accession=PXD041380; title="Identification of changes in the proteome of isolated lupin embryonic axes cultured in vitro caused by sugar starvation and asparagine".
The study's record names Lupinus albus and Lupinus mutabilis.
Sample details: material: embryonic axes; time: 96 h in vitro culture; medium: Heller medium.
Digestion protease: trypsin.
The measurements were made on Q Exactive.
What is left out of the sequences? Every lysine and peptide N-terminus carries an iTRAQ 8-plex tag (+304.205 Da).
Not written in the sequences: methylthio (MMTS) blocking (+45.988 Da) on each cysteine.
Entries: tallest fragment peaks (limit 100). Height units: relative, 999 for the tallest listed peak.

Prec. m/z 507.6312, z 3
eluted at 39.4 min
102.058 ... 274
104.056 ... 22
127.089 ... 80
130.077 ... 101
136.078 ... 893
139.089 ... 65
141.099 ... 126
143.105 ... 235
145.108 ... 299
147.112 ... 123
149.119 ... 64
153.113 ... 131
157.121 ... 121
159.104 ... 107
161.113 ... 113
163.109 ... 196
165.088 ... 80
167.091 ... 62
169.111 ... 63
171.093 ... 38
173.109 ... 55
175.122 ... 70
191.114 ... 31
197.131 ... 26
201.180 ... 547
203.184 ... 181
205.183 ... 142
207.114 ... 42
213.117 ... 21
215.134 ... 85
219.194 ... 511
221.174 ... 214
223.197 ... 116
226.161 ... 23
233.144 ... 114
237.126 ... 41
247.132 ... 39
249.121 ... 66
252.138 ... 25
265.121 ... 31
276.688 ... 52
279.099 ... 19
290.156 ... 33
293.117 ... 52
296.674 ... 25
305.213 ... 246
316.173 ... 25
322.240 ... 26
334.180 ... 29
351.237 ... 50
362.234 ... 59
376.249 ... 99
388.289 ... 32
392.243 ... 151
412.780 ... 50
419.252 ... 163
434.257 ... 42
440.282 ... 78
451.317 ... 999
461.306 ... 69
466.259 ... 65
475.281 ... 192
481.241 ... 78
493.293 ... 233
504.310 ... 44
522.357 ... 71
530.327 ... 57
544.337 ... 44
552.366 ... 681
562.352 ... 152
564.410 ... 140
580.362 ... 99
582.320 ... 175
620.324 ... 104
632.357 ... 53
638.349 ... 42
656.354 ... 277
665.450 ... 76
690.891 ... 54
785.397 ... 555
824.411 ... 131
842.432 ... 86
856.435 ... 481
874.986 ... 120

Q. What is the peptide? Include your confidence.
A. STYEAITK [confident, 99%]

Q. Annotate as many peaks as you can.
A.
ion	m/z
y1²⁺	226.161
y2²⁺	276.688
tag ion	305.213
b1	392.243
y1	451.317
b2-H2O	475.281
b2	493.293
y2	552.366
b3-H2O	638.349
b3	656.354
y3	665.450
b4	785.397
b5	856.435

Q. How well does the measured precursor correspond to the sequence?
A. From the calculated m/z, 507.6309, an error of +0.7 ppm follows.

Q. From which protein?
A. Aconitate hydratase (Lalb_Chr03g0028741, A0A6A4QR53, Lupinus albus), residues 702 to 709; it is shared, with other genes numbering 5.

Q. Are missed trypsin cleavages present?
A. The peptide contains none.

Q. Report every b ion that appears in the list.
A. b1, b2, b3, b4 and b5.